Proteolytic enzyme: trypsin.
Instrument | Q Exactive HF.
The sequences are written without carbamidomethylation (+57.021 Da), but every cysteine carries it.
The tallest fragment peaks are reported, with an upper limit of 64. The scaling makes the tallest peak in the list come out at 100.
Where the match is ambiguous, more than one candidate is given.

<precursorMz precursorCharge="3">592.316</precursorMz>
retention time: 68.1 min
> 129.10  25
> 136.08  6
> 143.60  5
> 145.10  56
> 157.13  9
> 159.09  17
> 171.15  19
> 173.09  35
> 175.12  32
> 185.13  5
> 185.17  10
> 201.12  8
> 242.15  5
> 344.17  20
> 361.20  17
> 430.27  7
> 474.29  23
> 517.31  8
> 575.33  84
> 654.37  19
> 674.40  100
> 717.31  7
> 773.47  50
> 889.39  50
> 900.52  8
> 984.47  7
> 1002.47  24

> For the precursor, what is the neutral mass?
Neutral mass = 3 × (m/z − 1.00728) = 1773.926 Da.

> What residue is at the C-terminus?
Arginine, R.

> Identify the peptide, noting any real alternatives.
  TATDKEQDIVVTLWR (0.85)
  TATDKQEDIVVTLWR (0.05)

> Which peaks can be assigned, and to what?
674.40: y5 | 575.33: y4 | 145.10: a2 | 889.39: b8 | 773.47: y6 | 173.09: b2 | 175.12: y1 | 1002.47: b9 | 474.29: y3 | 344.17: y2-NH3 | 159.09: immonium W | 361.20: y2 | 201.12: VT internal | 984.47: b9-H2O

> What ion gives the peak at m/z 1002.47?
The signal at m/z 1002.47 corresponds to b9, namely the first 9 residues (TATDKEQDI), charge 1+.

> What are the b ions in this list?
b2, b8 and b9.